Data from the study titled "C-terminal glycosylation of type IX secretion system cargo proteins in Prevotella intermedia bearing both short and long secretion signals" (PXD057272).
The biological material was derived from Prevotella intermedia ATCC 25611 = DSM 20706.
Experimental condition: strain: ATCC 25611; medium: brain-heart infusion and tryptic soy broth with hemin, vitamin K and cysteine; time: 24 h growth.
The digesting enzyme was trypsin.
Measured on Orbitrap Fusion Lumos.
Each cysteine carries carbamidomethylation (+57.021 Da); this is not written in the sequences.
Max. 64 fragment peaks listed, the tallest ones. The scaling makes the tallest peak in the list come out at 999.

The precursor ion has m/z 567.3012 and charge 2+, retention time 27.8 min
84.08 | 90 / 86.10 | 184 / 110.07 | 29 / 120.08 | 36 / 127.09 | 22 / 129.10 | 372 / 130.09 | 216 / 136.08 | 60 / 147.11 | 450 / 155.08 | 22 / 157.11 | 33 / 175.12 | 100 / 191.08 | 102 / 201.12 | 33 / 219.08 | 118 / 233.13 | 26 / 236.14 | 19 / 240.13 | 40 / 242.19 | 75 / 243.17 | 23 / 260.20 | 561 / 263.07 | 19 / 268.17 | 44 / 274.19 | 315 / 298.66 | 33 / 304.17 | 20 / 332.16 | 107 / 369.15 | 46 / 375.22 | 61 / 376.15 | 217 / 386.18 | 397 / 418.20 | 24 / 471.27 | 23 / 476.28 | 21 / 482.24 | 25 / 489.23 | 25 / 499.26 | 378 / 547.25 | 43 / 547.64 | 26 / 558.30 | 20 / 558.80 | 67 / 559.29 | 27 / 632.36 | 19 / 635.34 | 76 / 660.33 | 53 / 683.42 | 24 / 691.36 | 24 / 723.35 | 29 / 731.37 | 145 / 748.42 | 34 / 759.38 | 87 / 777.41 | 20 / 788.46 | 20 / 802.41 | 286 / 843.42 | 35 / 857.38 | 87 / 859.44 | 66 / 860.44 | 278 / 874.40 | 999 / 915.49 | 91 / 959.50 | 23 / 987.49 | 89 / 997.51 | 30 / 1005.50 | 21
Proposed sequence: RNDIPYDLK, near certain, 99%
Modifications: none | Chemical formula: C50H80N14O16 | Precursor error: +0.2 ppm | Matched intensity: 66% | Backbone bonds with an ion: 6 of 8 | Neutral mass: 1132.588 Da | Residues whose order the peaks leave open: R1-D3
Annotated peaks: imm(K-NH3) at 84.08 | imm(L/I) at 86.10 | y1-H2O at 129.10 | y1-NH3 at 130.09 | imm(Y) at 136.08 | y1 at 147.11 | y2-H2O at 242.19 | y2-NH3 at 243.17 | y2 at 260.20 | b5++ at 298.66 | b3-NH3 at 369.15 | y3 at 375.22 | int(PYD) at 376.15 | b3 at 386.18 | a4 at 471.27 | b4-NH3 at 482.24 | int(DIPY) at 489.23 | b4 at 499.26 | precursor-H2O++ at 558.30 | y5 at 635.34 | y6 at 748.42 | b6 at 759.38 | b7-NH3 at 857.38 | b7 at 874.40 | a8 at 959.50 | b8 at 987.49
Probable second peptide in the scan: M(+15.99)AIAALENER, charge 2, m/z 567.28; its peaks: y1 at 175.12 | b2 at 219.08 | b3 at 332.16 | y3 at 418.20 | y4 at 547.25 | y5 at 660.33 | y6 at 731.37 | y7 at 802.41 | y8 at 915.49